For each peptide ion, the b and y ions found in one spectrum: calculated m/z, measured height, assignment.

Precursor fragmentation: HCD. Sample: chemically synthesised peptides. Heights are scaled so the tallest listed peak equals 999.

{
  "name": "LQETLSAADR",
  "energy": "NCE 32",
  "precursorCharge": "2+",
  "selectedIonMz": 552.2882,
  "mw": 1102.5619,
  "peaks": [[990.485,90,"y9"],[862.427,999,"y8"],[733.384,370,"y7"],[632.336,180,"y6"],[519.252,360,"y5"],[495.746,20,"y9(2+)"],[472.240,30,"b4"],[432.220,130,"y4"],[371.193,80,"b3"],[361.183,50,"y3"],[290.146,30,"y2"],[242.150,410,"b2"],[175.119,130,"y1"]]
}

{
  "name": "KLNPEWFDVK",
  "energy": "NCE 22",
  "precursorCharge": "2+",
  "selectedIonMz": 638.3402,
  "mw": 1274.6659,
  "peaks": [[1147.578,280,"y9"],[1129.568,180,"b9"],[1034.494,350,"y8"],[1030.499,959,"b8"],[920.451,370,"y7"],[915.472,30,"b7"],[768.404,40,"b6"],[694.356,70,"y5"],[582.325,40,"b5"],[574.293,20,"y9(2+)"],[565.287,20,"b9(2+)"],[517.751,50,"y8(2+)"],[515.753,30,"b8(2+)"],[508.277,40,"y4"],[460.729,30,"y7(2+)"],[361.208,40,"y3"],[356.229,180,"b3"],[246.181,999,"y2"],[242.186,130,"b2"],[147.113,180,"y1"]]
}

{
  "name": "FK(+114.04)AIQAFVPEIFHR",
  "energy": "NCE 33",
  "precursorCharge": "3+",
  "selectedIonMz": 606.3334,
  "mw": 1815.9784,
  "peaks": [[1115.600,20,"y9"],[1044.562,20,"y8"],[1019.567,30,"b8"],[920.499,190,"b7"],[897.494,80,"y7"],[798.426,999,"y6"],[773.430,340,"b6"],[702.393,100,"b5"],[701.373,110,"y5"],[574.335,50,"b4"],[572.330,160,"y4"],[461.251,30,"b3"],[459.246,80,"y3"],[449.251,10,"y7(2+)"],[399.716,350,"y6(2+)"],[390.214,20,"b2"],[387.219,70,"b6(2+)"],[351.700,60,"b5(2+)"],[312.178,20,"y2"],[175.119,60,"y1"]]
}

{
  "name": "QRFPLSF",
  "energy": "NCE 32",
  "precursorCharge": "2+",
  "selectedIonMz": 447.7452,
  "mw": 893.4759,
  "peaks": [[729.404,210,"b6"],[642.372,490,"b5"],[529.288,30,"b4"],[432.235,689,"b3"],[365.206,30,"b6(2+)"],[285.167,170,"b2"],[265.148,30,"b4(2+)"],[253.118,480,"y2"],[166.086,999,"y1"]]
}

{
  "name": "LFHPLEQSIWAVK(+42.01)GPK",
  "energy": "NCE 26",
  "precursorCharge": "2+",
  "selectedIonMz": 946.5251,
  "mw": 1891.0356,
  "peaks": [[1494.832,999,"y13"],[1421.758,110,"b12"],[1397.779,70,"y12"],[1284.695,60,"y11"],[1155.652,130,"y10"],[1027.594,60,"y9"],[889.983,100,"y15(2+)"],[827.477,160,"y7"],[816.449,749,"y14(2+)"],[747.919,210,"y13(2+)"],[737.398,40,"b6"],[570.361,40,"y5"],[471.293,170,"y4"],[398.219,859,"b3"],[301.187,70,"y3"],[244.166,50,"y2"]]
}

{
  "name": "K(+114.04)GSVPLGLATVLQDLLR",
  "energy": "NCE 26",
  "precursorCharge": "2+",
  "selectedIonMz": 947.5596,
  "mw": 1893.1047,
  "peaks": [[1594.953,30,"y15"],[1507.921,30,"y14"],[1493.832,20,"b14"],[1408.852,999,"y13"],[1378.805,10,"b13"],[1311.799,30,"y12"],[1250.747,20,"b12"],[1198.715,160,"y11"],[1141.694,50,"y10"],[1137.663,50,"b11"],[1038.594,30,"b10"],[1028.610,150,"y9"],[957.573,100,"y8"],[937.547,50,"b9"],[866.509,90,"b8"],[856.525,50,"y7"],[757.457,110,"y6"],[754.464,30,"y14(2+)"],[753.425,30,"b7"],[704.930,80,"y13(2+)"],[696.404,100,"b6"],[644.373,40,"y5"],[583.320,10,"b5"],[516.314,30,"y4"],[486.267,689,"b4"],[401.287,40,"y3"],[387.199,70,"b3"],[300.167,50,"b2"],[288.203,10,"y2"],[175.119,40,"y1"]]
}

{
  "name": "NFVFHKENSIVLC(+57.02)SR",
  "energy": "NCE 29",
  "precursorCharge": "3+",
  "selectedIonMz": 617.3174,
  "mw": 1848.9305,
  "peaks": [[1205.631,100,"y10"],[1077.536,180,"y9"],[1016.495,20,"b8"],[948.493,140,"y8"],[868.451,50,"y14(2+)"],[838.417,20,"b14(2+)"],[834.450,110,"y7"],[794.917,579,"y13(2+)"],[773.409,40,"b6"],[747.418,170,"y6"],[745.383,569,"y12(2+)"],[671.848,430,"y11(2+)"],[658.343,30,"b11(2+)"],[634.334,999,"y5"],[608.809,100,"b10(2+)"],[603.319,180,"y10(2+)"],[552.267,70,"b9(2+)"],[535.266,629,"y4"],[508.751,40,"b8(2+)"],[508.255,10,"b4"],[422.182,260,"y3"],[361.187,300,"b3"],[317.671,20,"y5(2+)"],[268.136,30,"y4(2+)"],[262.151,50,"y2"],[262.119,460,"b2"],[175.119,60,"y1"]]
}

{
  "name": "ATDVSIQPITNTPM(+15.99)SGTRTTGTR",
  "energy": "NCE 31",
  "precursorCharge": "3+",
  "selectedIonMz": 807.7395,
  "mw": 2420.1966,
  "peaks": [[1125.063,40,"y21(2+)"],[1067.550,30,"y20(2+)"],[1018.016,280,"y19(2+)"],[974.499,130,"y18(2+)"],[917.957,370,"y17(2+)"],[853.928,999,"y16(2+)"],[805.402,30,"y15(2+)"],[748.860,70,"y14(2+)"],[715.362,20,"b7"],[698.336,50,"y13(2+)"],[641.314,20,"y12(2+)"],[590.791,40,"y11(2+)"],[587.304,30,"b6"],[474.219,70,"b5"],[387.187,70,"b4"],[288.119,220,"b3"],[175.119,20,"y1"],[173.092,40,"b2"]]
}

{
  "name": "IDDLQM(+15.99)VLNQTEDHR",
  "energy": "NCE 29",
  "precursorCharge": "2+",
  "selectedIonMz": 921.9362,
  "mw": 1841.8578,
  "peaks": [[1258.584,263,"y10"],[1111.549,526,"y9"],[1012.481,841,"y8"],[899.397,605,"y7"],[865.394,79,"y14(2+)"],[831.392,79,"b7"],[807.881,79,"y13(2+)"],[785.354,237,"y6"],[732.323,210,"b6"],[657.295,210,"y5"],[585.288,158,"b5"],[556.247,53,"y4"],[457.229,158,"b4"],[427.205,53,"y3"],[344.145,657,"b3"],[312.178,999,"y2"],[229.118,184,"b2"],[175.119,342,"y1"]]
}

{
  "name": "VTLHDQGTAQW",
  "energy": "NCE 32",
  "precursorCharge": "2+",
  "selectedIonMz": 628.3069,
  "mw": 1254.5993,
  "peaks": [[1055.490,30,"y9"],[1051.517,909,"b10"],[942.406,20,"y8"],[923.458,749,"b9"],[852.421,629,"b8"],[751.373,310,"b7"],[694.352,350,"b6"],[566.293,330,"b5"],[462.233,80,"b9(2+)"],[451.266,250,"b4"],[426.714,80,"b8(2+)"],[404.193,110,"y3"],[333.156,220,"y2"],[205.097,999,"y1"],[201.123,80,"b2"]]
}

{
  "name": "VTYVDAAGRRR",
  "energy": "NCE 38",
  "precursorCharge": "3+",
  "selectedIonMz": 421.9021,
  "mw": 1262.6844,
  "peaks": [[582.815,120,"y10(2+)"],[532.291,170,"y9(2+)"],[450.760,170,"y8(2+)"],[401.226,140,"y7(2+)"],[364.187,10,"b3"],[343.712,609,"y6(2+)"],[331.220,30,"y2"],[308.194,30,"y5(2+)"],[272.675,10,"y4(2+)"],[244.164,20,"y3(2+)"],[201.123,210,"b2"],[175.119,999,"y1"]]
}

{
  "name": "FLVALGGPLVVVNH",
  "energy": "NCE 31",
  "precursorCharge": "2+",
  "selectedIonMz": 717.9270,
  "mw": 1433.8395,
  "peaks": [[1174.694,100,"y12"],[1075.626,250,"y11"],[1004.589,240,"y10"],[891.505,659,"y9"],[834.483,220,"y8"],[777.462,170,"y7"],[680.409,20,"y6"],[658.392,20,"b7"],[601.371,20,"b6"],[587.851,20,"y12(2+)"],[567.325,90,"y5"],[544.349,50,"b5"],[538.317,20,"y11(2+)"],[502.798,50,"y10(2+)"],[468.257,300,"y4"],[431.265,380,"b4"],[417.745,10,"y8(2+)"],[369.188,240,"y3"],[360.228,490,"b3"],[270.120,210,"y2"],[261.160,999,"b2"],[156.077,90,"y1"]]
}